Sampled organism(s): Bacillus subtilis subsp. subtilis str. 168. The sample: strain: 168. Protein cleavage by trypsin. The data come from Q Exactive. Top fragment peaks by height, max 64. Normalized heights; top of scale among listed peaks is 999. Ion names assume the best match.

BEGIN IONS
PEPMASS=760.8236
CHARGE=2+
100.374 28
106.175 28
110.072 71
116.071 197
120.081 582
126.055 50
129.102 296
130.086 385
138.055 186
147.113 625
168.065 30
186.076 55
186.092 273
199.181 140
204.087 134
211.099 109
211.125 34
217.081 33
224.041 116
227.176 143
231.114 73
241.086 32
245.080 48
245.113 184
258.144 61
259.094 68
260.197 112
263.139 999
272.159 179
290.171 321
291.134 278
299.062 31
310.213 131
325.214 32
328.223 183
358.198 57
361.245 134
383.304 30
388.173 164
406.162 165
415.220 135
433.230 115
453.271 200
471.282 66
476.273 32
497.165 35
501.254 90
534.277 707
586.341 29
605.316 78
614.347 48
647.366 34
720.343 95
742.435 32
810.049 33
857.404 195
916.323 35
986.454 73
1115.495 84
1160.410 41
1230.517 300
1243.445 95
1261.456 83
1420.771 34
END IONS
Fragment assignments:
147.113,y1 +K
260.197,y2 +I
361.245,y3 +T
476.273,y4 +D
605.316,y5 +E
720.343,y6 +D
857.404,y7 +H
986.454,y8 +E
1115.495,y9 +E
1230.517,y10 +D
291.134,b2 +FE(+14.02)
406.162,b3 +D
1160.410,b9
1261.456,b10 +T
129.102,y1-H2O
130.086,y1-NH3
1243.445,b10-H2O
263.139,a2
217.081,internal DT
245.080,internal DE
259.094,internal E(+14.02)D
497.165,internal HDED
110.072,H immonium
120.081,F immonium
Rank 1: FE(+14.02)DEEHDEDTIK, probability 0.90
Modifications: methylation on E2; Calculated monoisotopic mass: 1519.6314 Da; Explained intensity: 52%; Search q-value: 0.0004; From protein: Polyribonucleotide nucleotidyltransferase (pnp, P50849); Position in protein: 281-292; Protein's organism: Bacillus subtilis; Residues whose order the peaks leave open: F1-E2